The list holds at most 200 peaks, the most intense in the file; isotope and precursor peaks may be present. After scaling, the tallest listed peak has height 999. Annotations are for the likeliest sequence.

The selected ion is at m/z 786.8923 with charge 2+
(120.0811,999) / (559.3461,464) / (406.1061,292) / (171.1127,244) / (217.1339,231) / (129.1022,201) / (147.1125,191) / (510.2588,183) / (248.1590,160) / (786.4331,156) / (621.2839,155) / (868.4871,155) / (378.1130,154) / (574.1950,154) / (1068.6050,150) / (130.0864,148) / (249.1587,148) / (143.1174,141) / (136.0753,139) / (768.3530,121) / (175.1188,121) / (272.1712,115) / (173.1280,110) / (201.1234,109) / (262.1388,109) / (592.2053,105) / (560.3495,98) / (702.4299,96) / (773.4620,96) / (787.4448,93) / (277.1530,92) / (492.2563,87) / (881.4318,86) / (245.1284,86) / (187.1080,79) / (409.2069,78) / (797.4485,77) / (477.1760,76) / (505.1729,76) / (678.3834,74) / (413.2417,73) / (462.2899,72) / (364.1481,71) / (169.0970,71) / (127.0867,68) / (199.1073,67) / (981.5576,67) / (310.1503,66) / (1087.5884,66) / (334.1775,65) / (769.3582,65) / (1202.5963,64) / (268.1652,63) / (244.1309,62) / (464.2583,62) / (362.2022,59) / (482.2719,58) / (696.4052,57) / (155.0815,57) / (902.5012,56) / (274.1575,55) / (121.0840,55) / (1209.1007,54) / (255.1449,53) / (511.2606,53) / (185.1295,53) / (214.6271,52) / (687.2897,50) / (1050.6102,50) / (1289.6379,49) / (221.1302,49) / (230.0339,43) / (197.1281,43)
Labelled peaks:
147.11: y_1
248.16: y_2
462.29: y_4
559.35: y_5
696.41: y_6
797.45: y_7
868.49: y_8
981.56: y_9
1068.61: y_10
406.11: b_3
505.17: b_4
592.21: b_5
129.10: y_1-H2O
130.09: y_1-NH3
678.38: y_6-H2O
574.20: b_5-H2O
378.11: a_3
477.18: a_4
169.10: int. VS-H2O
171.11: int. PT-CO
173.13: int. SI-CO
185.13: int. IA
187.11: int. VS
199.11: int. PT
201.12: int. SI
310.15: int. ATH
334.18: int. FVS
413.24: int. PTIT
120.08: imm(F)
121.08: imm(F) M+1
560.35: y_5 M+1
Proposed peptides:
  C[+39.9949]DFVSIATHPTITK (moderate)
Observed mass: 1571.770 Da

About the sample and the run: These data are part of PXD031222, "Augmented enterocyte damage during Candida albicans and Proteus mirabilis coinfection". Species listed for the study: Candida albicans and Proteus mirabilis HI4320. The study asks why coinfection of enterocytes with Candida albicans and Proteus mirabilis causes more host cell damage than either microbe alone. For proteomics, P. mirabilis was grown in plain cell culture medium (KBM) or in Candida-conditioned KBM (CCM) for 5 h. Bacterial pellets (proteome) and supernatants (secretome) were analysed to compare hemolysin HpmA abundance. Recorded for this sample: strain: HI4320; medium: KBM cell culture medium; treatment: none (unconditioned medium); time: 5 h. Proteolysis: trypsin. Spectra from Q Exactive HF.